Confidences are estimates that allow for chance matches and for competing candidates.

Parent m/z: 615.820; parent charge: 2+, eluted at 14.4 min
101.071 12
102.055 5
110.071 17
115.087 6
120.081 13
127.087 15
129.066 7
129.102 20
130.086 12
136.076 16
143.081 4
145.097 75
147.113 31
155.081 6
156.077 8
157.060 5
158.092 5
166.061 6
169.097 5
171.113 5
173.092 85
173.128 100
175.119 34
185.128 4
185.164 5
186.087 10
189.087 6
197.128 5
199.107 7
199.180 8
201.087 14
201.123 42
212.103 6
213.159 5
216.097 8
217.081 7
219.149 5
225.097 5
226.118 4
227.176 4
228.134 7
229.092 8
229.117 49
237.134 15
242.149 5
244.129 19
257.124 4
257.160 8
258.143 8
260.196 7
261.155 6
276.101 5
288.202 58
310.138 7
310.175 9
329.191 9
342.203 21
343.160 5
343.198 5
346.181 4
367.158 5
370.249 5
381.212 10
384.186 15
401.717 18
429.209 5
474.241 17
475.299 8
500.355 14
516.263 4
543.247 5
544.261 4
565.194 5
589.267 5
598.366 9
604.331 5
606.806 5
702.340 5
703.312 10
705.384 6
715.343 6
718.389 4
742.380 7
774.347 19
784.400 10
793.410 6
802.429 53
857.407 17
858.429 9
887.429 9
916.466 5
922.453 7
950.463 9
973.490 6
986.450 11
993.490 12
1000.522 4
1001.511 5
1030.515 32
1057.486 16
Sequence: SLGGNPTESQLK [99%]
Modified residues: none | Calculated monoisotopic mass: 1229.6252 Da | Matched intensity: 29% | Cleavages seen: 8 of 11 | Neutral mass: 1229.625 Da | Order taken from the database: S1-L2, E8-Q10
Annotation: 147.113 y1+, 260.196 y2+, 604.331 y5+, 705.384 y6+, 802.429 y7+, 401.717 y7++, 916.466 y8+, 973.490 y9+, 1030.515 y10+, 201.123 b2+, 258.143 b3+, 429.209 b5+, 129.102 y1-H2O+, 130.086 y1-NH3+, 173.128 a2+, 606.806 prec-H2O++, 228.134 int. LGG, 229.092 int. GGN, 101.071 imm(Q), 102.055 imm(E)

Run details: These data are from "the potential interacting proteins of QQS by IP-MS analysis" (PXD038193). The origin of the sample is Arabidopsis thaliana. Sample conditions: material: anthers; time: flower stage 12-15; genotype: wild type; extract: anti-FLAG immunoprecipitation. Digestion of the proteins employed trypsin. Fragmentation by HCD; spectra measured on LTQ.